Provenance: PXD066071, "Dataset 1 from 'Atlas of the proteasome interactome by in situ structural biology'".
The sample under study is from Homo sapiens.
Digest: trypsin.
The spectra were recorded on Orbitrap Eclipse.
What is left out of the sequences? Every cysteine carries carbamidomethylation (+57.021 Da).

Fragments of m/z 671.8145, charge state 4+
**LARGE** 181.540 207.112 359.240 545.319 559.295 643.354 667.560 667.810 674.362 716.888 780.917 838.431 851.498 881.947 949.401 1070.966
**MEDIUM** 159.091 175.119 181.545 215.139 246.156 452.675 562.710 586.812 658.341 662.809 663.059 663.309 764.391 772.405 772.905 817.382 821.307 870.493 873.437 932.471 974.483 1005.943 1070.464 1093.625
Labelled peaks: 175.119 -> y1+; 246.156 -> y2+; 359.240 -> y3+; 545.319 -> y4+; 674.362 -> y5+; 586.812 -> y9++; 643.354 -> y10++; 716.888 -> y11++; 780.917 -> y12++; 838.431 -> y13++; 559.295 -> y13+++; 881.947 -> y14++; 932.471 -> y15++; 817.382 -> y20+++; 821.307 -> b7+; 562.710 -> b10++; 949.401 -> b16++; 1005.943 -> b17++; 1070.464 -> b18++; 772.405 -> y12-NH3++; 873.437 -> y14-NH3++; 974.483 -> y16-NH3++; 452.675 -> b8-H2O++; 207.112 -> a2+; 667.560 -> parent-NH3++++; 159.091 -> imm(W); 667.810 -> parent-NH3++++ isotope; 772.905 -> y12-NH3++ isotope; 1070.966 -> b18++ isotope
ID: SFMHCGTTSDQFLRDNLEWLAR - very strong, 99%
Error: +0.7 ppm | Backbone bonds with an ion: 14 of 21 | From protein: 26S proteasome non-ATPase regulatory subunit 1 (PSMD1, Q99460) | Position in protein: 374-395 | Taxon: Homo sapiens | Termini: one end was not made by the enzyme